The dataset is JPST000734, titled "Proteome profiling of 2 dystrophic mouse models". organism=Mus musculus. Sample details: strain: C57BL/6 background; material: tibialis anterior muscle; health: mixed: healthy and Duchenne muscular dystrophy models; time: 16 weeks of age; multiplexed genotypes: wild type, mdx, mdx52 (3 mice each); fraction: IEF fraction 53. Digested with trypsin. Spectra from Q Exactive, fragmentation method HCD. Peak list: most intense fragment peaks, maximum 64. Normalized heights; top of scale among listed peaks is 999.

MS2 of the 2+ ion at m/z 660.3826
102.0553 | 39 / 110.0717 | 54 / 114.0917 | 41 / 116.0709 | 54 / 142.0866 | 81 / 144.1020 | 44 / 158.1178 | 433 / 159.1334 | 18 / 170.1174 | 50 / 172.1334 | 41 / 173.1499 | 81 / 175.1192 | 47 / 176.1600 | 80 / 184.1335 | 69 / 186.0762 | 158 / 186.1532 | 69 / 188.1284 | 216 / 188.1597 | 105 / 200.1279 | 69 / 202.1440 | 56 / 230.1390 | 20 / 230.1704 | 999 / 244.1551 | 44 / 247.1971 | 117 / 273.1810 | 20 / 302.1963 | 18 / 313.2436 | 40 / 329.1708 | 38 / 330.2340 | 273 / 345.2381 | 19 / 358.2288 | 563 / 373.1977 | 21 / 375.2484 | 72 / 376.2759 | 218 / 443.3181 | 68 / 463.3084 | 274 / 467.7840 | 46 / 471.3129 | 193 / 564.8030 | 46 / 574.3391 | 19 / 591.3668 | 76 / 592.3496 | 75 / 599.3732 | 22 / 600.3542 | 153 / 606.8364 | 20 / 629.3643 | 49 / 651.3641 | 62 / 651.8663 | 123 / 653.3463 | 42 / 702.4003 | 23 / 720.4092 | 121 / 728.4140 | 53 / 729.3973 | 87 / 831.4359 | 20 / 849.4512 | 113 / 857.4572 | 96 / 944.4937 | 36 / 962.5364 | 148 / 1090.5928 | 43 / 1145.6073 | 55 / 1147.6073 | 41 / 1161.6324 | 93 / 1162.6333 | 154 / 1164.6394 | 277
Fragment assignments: y1 376.2759, y3 592.3496, y4 720.4092, y5 849.4512, y6 962.5364, b1 358.2288, b2 471.3129, b3 600.3542, b4 728.4140, b6 944.4937, y3-H2O 574.3391, y4-H2O 702.4003, y5-H2O 831.4359, a1 330.2340, a2 443.3181, precursor-NH3++ 651.8663, immonium E 102.0553, tag ion 230.1704
Possible identities:
1) [TMT6plex]-QLEQSEK[TMT6plex]: 0.55
2) [TMT6plex]-QIEAGQ[Deamidated]SK[TMT6plex]: 0.05